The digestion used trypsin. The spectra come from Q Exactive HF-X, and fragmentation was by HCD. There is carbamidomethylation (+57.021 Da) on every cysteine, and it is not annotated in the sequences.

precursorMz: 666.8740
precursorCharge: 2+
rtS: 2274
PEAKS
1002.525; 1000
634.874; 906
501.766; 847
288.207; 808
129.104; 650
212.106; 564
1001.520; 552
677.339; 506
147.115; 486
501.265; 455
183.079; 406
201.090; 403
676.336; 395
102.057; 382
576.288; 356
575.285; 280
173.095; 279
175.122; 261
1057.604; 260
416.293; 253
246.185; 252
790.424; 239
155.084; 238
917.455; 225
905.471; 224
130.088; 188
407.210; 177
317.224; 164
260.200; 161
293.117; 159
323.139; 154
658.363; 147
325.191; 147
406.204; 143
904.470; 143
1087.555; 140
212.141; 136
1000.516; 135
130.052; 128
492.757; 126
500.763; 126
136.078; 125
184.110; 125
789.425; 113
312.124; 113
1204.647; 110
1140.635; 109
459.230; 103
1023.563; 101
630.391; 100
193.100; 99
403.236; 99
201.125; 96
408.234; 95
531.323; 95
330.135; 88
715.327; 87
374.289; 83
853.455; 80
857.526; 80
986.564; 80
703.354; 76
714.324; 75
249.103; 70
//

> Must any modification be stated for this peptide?
Yes. Modification entry: oxidation on M2.

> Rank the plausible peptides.
1. KM(ox)AENIVDVAVK, 0.99

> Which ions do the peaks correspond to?
imm. E 102.057, y1-H2O 129.104, y1-NH3 130.088, y1 147.115, b2-CH4SO 212.141, y2 246.185, y3 317.224, y4 416.293, b8++ 459.230, y5 531.323, y6 630.391, p-CH4SO++ 634.874, p-NH3++ 658.363, b6 703.354, b8-CH4SO 853.455, y8 857.526, b8 917.455, y9 986.564, b10-CH4SO 1023.563, y10 1057.604, b10 1087.555, y11-CH4SO 1140.635, y11 1204.647
Looks chimeric with: EAEPNLTGDDIR (2+, m/z 665.33): y1 175.122, b2 201.090, y2 288.207, b3 330.135, y3 403.236, y5 575.285, y6 676.336, y7 789.425, y9 1000.516